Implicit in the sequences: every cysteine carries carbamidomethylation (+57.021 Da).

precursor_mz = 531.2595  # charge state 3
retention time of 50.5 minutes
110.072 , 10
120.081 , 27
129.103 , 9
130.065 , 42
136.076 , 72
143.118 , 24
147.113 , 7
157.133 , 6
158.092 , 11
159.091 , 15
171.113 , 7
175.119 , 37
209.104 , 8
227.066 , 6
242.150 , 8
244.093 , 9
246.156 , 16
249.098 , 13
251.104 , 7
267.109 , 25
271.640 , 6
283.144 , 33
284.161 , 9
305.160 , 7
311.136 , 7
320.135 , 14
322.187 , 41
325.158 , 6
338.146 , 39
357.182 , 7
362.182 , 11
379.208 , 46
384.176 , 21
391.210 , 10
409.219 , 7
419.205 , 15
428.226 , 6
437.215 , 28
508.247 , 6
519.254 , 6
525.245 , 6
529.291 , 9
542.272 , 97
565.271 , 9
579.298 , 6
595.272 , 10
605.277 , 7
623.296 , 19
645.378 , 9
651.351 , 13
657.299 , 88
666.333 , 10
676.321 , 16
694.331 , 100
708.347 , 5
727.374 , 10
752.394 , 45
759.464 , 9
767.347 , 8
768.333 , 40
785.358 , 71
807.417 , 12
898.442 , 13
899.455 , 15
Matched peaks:
175.119,y1
322.187,y2
379.208,y3
542.272,y4
271.640,y4^2+
657.299,y5
785.358,y6
898.442,y7
267.109,b2
338.146,b3
437.215,b4
623.296,b5
694.331,b6
807.417,b7
158.092,y1-NH3
305.160,y2-NH3
362.182,y3-NH3
525.245,y4-NH3
767.347,y6-H2O
768.333,y6-NH3
384.176,y6-H2O^2+
249.098,b2-H2O
320.135,b3-H2O
419.205,b4-H2O
605.277,b5-H2O
676.321,b6-H2O
409.219,a4
666.333,a6
143.118,int AV-CO
171.113,int AV
209.104,int HA
242.150,int LQ
244.093,int QD
428.226,int AVWA
110.072,imm(H)
120.081,imm(F)
136.076,imm(Y)
159.091,imm(W)
Ranked matches:
1. EHAVWALQDYGFR - 99%
Mods: none
Explained intensity: 76%
Cleavages seen: 11 of 12
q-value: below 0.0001
Protein: 3-isopropylmalate dehydratase small subunit (leuD, Q0RDK8)
Organism: Frankia alni
Residues whose order the peaks leave open: E1-H2

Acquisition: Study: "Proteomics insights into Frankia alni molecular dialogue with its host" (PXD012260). The material is from Frankia alni ACN14a. Proteins briefly run into SDS-PAGE, excised as a single band, trypsin-digested; peptides analysed by nanoLC-MS/MS on a Q Exactive HF. Sample details: strain: ACN14a. The peptides result from digestion with trypsin.